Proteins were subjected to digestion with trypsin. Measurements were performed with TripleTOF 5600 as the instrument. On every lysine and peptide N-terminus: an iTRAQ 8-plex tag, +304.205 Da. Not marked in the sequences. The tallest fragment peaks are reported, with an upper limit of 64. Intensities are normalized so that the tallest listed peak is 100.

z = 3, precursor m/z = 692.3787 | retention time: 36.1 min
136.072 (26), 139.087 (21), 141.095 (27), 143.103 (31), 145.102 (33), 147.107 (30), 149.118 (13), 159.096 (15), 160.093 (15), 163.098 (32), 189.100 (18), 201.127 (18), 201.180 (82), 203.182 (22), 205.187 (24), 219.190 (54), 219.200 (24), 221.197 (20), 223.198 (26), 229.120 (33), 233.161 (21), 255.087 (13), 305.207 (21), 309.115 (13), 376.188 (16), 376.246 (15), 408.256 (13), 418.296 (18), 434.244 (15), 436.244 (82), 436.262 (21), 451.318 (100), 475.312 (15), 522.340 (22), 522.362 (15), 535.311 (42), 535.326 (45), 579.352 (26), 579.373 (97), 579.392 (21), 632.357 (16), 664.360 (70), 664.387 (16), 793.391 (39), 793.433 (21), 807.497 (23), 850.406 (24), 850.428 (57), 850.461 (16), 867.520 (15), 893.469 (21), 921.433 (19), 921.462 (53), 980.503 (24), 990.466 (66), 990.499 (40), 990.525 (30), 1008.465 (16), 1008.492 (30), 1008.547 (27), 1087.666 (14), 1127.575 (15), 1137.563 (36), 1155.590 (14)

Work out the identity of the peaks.
451.32	y_1
522.36	y_2
579.37	y_3
807.50	y_5
535.33	b_2
664.36	b_3
793.39	b_4
850.43	b_5
921.46	b_6
1008.49	b_7
990.50	b_7-H2O
1137.56	b_8-H2O
408.26	a_1
893.47	a_6
980.50	a_7
376.19	internal FID

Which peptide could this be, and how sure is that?
MVEEGASFIDIGAK
Probability: 0.99
Close rivals: -

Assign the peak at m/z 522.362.
The signal at m/z 522.362 is annotated y_2: the last 2 residues (AK), charge 1+.

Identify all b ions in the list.
b2, b3, b4, b5, b6 and b7.

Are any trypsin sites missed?
The peptide contains none.